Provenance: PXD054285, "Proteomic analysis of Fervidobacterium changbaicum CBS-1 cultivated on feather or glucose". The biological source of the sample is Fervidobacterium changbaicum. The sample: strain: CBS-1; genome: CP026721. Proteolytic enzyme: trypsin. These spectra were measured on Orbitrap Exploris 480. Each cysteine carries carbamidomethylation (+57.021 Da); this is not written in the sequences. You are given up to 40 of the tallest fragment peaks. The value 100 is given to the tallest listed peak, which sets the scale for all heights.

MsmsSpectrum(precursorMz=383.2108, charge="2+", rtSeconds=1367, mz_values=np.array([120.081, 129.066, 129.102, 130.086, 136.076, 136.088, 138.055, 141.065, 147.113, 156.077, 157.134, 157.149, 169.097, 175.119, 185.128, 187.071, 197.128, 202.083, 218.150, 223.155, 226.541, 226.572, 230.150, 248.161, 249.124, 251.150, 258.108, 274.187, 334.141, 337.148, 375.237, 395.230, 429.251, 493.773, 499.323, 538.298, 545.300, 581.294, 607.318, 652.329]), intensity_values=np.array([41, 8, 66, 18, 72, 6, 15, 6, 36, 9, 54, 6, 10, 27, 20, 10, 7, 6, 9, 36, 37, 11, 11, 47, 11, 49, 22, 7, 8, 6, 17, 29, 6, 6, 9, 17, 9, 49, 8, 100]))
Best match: IAGEFTK, probability 0.99
Modified residues: none
Precursor mass error: +0.3 ppm
Intensity explained: 58%
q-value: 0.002
Organism: Fervidobacterium changbaicum
Precursor neutral mass: 764.407 Da
Specificity: one end was not made by the enzyme
Peak annotations:
652.329	y6
129.102	y1-18
157.134	a2
581.294	y5
248.161	y2
120.081	imm F
147.113	y1
395.230	y3
258.108	internal AGE
185.128	b2
130.086	y1-17
230.150	y2-18
249.124	internal FT
187.071	internal GE
334.141	internal GEF
129.066	internal AG